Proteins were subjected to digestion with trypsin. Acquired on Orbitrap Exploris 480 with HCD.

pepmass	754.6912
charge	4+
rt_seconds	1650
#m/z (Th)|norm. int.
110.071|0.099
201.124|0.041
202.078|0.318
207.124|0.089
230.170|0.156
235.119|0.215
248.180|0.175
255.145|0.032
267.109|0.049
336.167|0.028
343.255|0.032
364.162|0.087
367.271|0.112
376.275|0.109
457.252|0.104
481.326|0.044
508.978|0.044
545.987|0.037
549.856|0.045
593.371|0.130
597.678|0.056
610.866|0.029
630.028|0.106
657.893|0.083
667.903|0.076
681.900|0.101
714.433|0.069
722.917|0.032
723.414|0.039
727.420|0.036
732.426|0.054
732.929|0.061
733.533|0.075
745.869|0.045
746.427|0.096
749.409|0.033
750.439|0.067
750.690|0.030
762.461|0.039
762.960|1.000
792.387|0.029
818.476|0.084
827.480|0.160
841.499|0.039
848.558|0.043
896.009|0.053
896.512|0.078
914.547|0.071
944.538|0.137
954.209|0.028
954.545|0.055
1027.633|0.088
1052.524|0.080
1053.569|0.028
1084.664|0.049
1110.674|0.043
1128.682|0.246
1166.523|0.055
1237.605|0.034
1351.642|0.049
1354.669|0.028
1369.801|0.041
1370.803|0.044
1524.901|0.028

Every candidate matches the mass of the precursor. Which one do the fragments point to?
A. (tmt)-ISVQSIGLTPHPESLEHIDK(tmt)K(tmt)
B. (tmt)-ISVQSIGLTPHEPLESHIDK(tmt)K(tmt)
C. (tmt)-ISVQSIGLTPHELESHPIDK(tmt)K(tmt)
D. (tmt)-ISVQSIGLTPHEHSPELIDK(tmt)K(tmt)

(tmt)-ISVQSIGLTPHEPLESHIDK(tmt)K(tmt), option B. Ion matches (b and y): 18 for A, 23 for B, 20 for C and 20 for D.

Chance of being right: 0.99
Peak assignments:
y9++ 762.960
b9 1128.682
int(PH) 235.119
y10++ 827.480
whole tag 230.170
y12++ 944.538
y6++ 593.371
y2++ 367.271
y1 376.275
y12+++ 630.028
b11++ 681.900
Imm-H 110.071
b12++ 746.427
int(PH-CO) 207.124
b8 1027.633
int(PHE) 364.162
y10-H2O++ 818.476
y7++ 657.893
y11++ M+1 896.512
y2 733.533
b7 914.547
y8++ 714.433
precursor-NH3++++ 750.439
y11+++ 597.678
y11++ 896.009
int(HE) 267.109
y5++ 549.856
y9+++ 508.978
y4++ 481.326
b9-H2O 1110.674
y3 848.558
int(SI) 201.124
b5-NH3 727.420
b1 343.255
precursor-NH3++++ M+1 750.690
y9 1524.901
int(TPH) 336.167